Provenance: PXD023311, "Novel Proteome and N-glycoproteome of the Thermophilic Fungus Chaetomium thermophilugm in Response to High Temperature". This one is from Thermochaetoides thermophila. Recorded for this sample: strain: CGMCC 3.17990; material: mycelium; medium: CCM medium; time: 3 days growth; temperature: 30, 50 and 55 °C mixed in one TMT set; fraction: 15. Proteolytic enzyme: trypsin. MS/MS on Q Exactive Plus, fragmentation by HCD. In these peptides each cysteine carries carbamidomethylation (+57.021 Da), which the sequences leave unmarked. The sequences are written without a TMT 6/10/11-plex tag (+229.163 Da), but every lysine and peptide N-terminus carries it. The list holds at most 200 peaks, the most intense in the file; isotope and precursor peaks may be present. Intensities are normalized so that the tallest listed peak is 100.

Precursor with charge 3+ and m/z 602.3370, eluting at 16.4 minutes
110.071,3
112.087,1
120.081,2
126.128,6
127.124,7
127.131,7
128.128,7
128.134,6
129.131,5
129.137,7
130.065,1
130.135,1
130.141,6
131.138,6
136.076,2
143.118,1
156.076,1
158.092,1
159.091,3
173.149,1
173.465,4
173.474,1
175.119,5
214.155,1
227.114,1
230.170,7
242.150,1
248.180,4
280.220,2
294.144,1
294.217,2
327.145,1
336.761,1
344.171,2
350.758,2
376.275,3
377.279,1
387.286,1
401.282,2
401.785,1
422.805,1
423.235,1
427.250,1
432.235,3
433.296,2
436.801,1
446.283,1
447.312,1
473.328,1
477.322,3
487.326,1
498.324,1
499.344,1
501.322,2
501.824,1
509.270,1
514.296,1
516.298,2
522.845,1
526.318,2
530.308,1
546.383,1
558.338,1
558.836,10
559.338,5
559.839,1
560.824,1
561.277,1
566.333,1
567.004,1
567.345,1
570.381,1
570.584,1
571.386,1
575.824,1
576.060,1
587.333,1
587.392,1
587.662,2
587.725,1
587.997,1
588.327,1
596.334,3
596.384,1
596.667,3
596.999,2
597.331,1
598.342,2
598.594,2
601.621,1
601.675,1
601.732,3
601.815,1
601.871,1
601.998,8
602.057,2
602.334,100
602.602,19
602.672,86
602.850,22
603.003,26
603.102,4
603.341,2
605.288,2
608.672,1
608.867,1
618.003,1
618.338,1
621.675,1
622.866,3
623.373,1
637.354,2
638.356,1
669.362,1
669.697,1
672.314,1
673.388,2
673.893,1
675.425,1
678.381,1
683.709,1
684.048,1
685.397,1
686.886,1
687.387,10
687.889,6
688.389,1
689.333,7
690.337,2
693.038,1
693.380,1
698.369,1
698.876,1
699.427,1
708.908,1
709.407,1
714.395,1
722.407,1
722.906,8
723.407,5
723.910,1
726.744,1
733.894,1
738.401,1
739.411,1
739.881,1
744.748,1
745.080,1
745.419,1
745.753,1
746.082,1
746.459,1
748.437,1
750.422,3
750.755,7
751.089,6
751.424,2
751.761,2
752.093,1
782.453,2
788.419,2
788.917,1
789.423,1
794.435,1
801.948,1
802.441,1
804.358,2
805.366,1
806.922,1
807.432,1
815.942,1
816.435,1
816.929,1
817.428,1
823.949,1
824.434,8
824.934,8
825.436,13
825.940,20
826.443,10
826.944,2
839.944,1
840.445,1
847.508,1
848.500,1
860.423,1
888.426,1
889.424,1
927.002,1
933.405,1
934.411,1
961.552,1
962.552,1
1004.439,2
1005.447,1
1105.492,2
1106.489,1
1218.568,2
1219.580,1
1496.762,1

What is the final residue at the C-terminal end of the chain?
Arginine, i.e. R.

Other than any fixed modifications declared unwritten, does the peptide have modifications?
No.

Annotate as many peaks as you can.
602.334 = precursor^3+; 602.672 = precursor^3+ isotope; 603.003 = precursor^3+ 2nd isotope; 558.836 = b6^2+; 687.387 = b8^2+; 722.906 = b9^2+; 127.124 = tag reporter; 127.131 = tag reporter; 128.128 = tag reporter; 689.333 = y5; 230.170 = intact tag; 129.137 = tag reporter; 128.134 = tag reporter; 126.128 = tag reporter; 131.138 = tag reporter; 687.889 = b8^2+ isotope; 130.141 = tag reporter; 175.119 = y1; 559.338 = b6^2+ isotope; 129.131 = tag reporter; 723.407 = b9^2+ isotope; 159.091 = imm. W; 622.866 = b7^2+; 596.667 = precursor-H2O^3+ isotope; 432.235 = y3; 596.334 = precursor-H2O^3+; 501.322 = b5^2+; 1105.492 = y9; 401.282 = b3^2+; 1004.439 = y8; 690.337 = y5 isotope; 603.341 = precursor^3+ 3rd isotope; 350.758 = b2^2+; 344.171 = y2-NH3; 294.217 = b1^2+; 804.358 = y6; 596.999 = precursor-H2O^3+ 2nd isotope; 1218.568 = y10; 933.405 = y7; 436.801 = b4^2+; 688.389 = b8^2+ 2nd isotope; 815.942 = b10^2+; 623.373 = b7^2+ isotope; 501.824 = b5^2+ isotope; 1005.447 = y8 isotope; 401.785 = b3^2+ isotope; 723.910 = b9^2+ 2nd isotope; 158.092 = y1-NH3; 597.331 = precursor-H2O^3+ 3rd isotope; 1219.580 = y10 isotope; 559.839 = b6^2+ 2nd isotope; 714.395 = b9-NH3^2+; 1106.489 = y9 isotope; 561.277 = y4; 934.411 = y7 isotope; 130.135 = tag reporter; 805.366 = y6 isotope; 678.381 = b8-H2O^2+; 672.314 = y5-NH3; 112.087 = imm. R-NH3

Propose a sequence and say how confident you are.
1. KLTAEDQEAWR [99%]

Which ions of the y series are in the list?
y1, y3, y4, y5, y6, y7, y8, y9 and y10.